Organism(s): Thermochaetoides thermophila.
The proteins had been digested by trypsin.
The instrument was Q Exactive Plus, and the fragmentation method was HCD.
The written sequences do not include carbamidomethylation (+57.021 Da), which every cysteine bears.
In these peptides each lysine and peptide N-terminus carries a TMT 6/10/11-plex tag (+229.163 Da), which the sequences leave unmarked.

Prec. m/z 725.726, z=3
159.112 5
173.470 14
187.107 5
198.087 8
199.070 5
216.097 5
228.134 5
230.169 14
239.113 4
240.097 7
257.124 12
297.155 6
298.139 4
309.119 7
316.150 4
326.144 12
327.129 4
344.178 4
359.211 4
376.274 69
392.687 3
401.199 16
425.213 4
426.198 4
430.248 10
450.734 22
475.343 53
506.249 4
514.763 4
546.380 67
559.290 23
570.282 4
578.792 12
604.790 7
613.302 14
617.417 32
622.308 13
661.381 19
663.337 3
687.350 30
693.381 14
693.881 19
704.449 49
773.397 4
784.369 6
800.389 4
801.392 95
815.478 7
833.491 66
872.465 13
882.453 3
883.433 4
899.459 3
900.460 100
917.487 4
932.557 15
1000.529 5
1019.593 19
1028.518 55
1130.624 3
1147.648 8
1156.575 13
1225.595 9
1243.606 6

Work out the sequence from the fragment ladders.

The precursor is at m/z 725.726, its charge is 3+, and its neutral mass is 2174.156 Da.

y ions, from the C-terminus, starting at water plus a proton (19.018):
y1 376.274: +357.256 = K(+229.16)
y2 475.343: +99.069 = V
y3 546.380: +71.037 = A
y4 617.417: +71.037 = A
y5 704.449: +87.032 = S
y6 833.491: +129.042 = E
y7 932.557: +99.066 = V
y8 1019.593: +87.036 = S
y9 1147.648: +128.055 = Q
How far from the last y ion to MH+? 1027.52 = a gap, left open

Reading from the N-terminal end, the b series starts at a proton (1.007):
b1 359.211: +358.204 = E with the terminal +229.16
b2 430.248: +71.037 = A
b3 559.290: +129.042 = E
b4 687.350: +128.060 = Q
b5 801.392: +114.042 = N
b6 900.460: +99.068 = V
b7 1028.518: +128.058 = Q
b8 1156.575: +128.057 = Q
b9 1243.606: +87.031 = S

Matched to EAEQNVQQSVESAAVK, 2174.158 Da calc.

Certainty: confident, 99%
Assigned peaks: 900.46 -> b6; 801.39 -> b5; 376.27 -> y1; 546.38 -> y3; 833.49 -> y6; 1028.52 -> b7; 475.34 -> y2; 704.45 -> y5; 617.42 -> y4; 687.35 -> b4; 559.29 -> b3; 1019.59 -> y8; 932.56 -> y7; 230.17 -> whole tag; 872.47 -> a6; 1156.58 -> b8; 257.12 -> internal QQ; 430.25 -> b2; 1225.60 -> b9-H2O; 198.09 -> internal QS-H2O; 1147.65 -> y9; 815.48 -> y6-H2O; 1243.61 -> b9; 784.37 -> b5-NH3; 1000.53 -> a7; 187.11 -> internal SV; 228.13 -> internal VQ; 216.10 -> internal QS; 159.11 -> internal SV-CO; 359.21 -> b1; 773.40 -> a5; 883.43 -> b6-NH3; 298.14 -> internal SVE-H2O; 316.15 -> internal SVE; 1130.62 -> y9-NH3; 882.45 -> b6-H2O